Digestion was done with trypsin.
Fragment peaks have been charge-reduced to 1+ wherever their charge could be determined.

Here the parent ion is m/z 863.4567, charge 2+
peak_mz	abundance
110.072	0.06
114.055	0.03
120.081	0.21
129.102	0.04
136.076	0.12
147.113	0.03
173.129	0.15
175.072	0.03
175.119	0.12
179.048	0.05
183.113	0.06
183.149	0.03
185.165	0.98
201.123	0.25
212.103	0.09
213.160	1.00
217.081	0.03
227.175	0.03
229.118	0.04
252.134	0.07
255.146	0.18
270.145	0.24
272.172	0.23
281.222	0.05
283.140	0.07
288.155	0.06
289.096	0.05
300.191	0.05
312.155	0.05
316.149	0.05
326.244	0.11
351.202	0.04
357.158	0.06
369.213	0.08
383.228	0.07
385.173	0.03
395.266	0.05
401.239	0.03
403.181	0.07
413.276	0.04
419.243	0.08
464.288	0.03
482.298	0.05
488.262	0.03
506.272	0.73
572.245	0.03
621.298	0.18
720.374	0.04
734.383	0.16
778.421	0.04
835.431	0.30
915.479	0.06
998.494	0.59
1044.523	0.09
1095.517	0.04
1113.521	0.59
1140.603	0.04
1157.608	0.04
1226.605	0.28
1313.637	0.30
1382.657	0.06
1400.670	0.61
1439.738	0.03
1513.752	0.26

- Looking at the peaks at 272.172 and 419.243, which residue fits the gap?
  Here the gap is 147.071, a match for phenylalanine (F) with its residue mass of 147.068.

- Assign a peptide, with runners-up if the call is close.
  1. LVISSLDYTLDSFPR [0.99]

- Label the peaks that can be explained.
  - 175.119: y1
- 272.172: y2
- 419.243: y3
- 506.272: y4
- 621.298: y5
- 734.383: y6
- 835.431: y7
- 998.494: y8
- 1113.521: y9
- 1226.605: y10
- 1313.637: y11
- 1400.670: y12
- 1513.752: y13
- 213.160: b2
- 326.244: b3
- 413.276: b4
- 255.146: y2-NH3
- 488.262: y4-H2O
- 1095.517: y9-H2O
- 1382.657: y12-H2O
- 395.266: b4-H2O
- 482.298: b5-H2O
- 185.165: a2
- 173.129: internal IS-CO
- 175.072: internal SS
- 183.113: internal IS-H2O
- 201.123: internal IS
- 229.118: internal LD
- 270.145: internal ISS-H2O
- 288.155: internal ISS
- 300.191: internal VIS
- 316.149: internal SLD
- 401.239: internal ISSL
- 403.181: internal SSLD
- 120.081: Imm-F
- 136.076: Imm-Y

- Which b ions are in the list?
  b2, b3 and b4.

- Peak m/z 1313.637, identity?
  m/z 1313.637 is assigned as y11, that is, the last 11 residues (SLDYTLDSFPR), charge 1+.

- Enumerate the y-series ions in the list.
  y1, y2, y3, y4, y5, y6, y7, y8, y9, y10, y11, y12 and y13.